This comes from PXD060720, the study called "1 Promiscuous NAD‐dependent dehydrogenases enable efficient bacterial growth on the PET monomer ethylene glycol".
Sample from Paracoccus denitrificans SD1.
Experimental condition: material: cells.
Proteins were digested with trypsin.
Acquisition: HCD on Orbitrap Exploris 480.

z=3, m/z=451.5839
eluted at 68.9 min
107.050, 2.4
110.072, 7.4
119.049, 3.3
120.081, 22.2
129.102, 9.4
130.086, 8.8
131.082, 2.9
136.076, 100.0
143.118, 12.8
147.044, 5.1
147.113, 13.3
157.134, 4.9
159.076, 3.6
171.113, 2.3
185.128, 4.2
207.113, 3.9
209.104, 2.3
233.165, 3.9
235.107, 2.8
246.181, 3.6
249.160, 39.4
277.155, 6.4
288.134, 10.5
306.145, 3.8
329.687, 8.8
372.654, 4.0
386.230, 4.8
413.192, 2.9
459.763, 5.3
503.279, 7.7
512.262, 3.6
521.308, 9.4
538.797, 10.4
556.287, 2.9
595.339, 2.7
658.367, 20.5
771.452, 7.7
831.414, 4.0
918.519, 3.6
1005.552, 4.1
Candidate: YLASFIHAGFVK
Match confidence: firm
Modified residues: none
Chemical formula: C67H97N15O15
Precursor mass error: +0.7 ppm
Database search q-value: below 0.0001
From protein: Regulatory protein, IclR (Pden_0169, A1AYE1)
Position in protein: 54-65
Organism: Paracoccus denitrificans
Neutral mass: 1351.730 Da
Matched peaks:
  110.072 immonium H
  120.081 immonium F
  129.102 y1-H2O
  130.086 y1-NH3
  131.082 int. AS-CO
  136.076 immonium Y
  147.113 y1
  157.134 int. LA-CO
  159.076 int. AS
  185.128 int. LA
  207.113 int. SF-CO
  209.104 int. HA
  235.107 int. SF
  246.181 y2
  249.160 a2
  277.155 b2
  288.134 int. ASF-H2O
  306.145 int. ASF
  329.687 y6²⁺
  386.230 y7²⁺
  413.192 int. HAGF
  459.763 y8²⁺
  503.279 y9²⁺
  521.308 y5
  538.797 y10²⁺
  595.339 y11²⁺
  658.367 y6
  771.452 y7
  918.519 y8
  1005.552 y9